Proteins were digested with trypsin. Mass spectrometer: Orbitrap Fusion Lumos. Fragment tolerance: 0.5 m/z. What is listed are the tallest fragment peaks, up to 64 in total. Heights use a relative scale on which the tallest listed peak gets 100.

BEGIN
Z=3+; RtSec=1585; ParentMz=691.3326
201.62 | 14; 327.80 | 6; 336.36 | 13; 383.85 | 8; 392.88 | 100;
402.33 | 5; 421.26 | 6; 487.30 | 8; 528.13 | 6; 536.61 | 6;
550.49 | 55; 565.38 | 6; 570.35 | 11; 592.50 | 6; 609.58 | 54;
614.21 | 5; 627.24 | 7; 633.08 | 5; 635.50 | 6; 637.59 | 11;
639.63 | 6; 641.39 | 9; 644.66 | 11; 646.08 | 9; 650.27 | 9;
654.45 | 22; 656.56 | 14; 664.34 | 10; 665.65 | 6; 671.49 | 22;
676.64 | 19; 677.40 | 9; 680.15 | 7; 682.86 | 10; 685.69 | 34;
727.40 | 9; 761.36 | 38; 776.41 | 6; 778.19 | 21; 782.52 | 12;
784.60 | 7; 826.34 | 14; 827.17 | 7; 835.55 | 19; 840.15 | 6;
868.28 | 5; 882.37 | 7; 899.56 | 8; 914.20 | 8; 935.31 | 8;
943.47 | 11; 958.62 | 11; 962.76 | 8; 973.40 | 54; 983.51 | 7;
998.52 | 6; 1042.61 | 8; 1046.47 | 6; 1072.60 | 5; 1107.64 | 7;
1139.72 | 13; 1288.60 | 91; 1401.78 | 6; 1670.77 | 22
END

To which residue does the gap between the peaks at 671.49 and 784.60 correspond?
Gap of 113.11 observed, consistent with residue mass 113.08 for leucine or isoleucine (L/I).

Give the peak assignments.
392.88 → y7++
1288.60 → b12
550.49 → y10++
609.58 → y17+++ or b17+++
973.40 → b9
761.36 → b7
685.69 → precursor-H2O+++
671.49 → y6
1670.77 → b16
654.45 → y6-NH3
778.19 → y15++ or b15++
835.55 → y16++
656.56 → y12++
201.62 → y3++
336.36 → y6++
644.66 → b12++
682.86 → y13-H2O++
727.40 → y14++
899.56 → y8
914.20 → b17++
487.30 → b9++
983.51 → y9-NH3
784.60 → y7
1401.78 → b13
402.33 → y3
1072.60 → b10

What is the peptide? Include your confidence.
MDRDTAAPDVTDLPGDRAR
Certainty: 0.99

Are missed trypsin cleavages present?
missed=2; after R3 and R17.

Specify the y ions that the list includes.
y3, y6, y7, y8, y10, y12, y14 and y16.

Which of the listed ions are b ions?
b7, b9, b10, b12, b13, b16 and b17.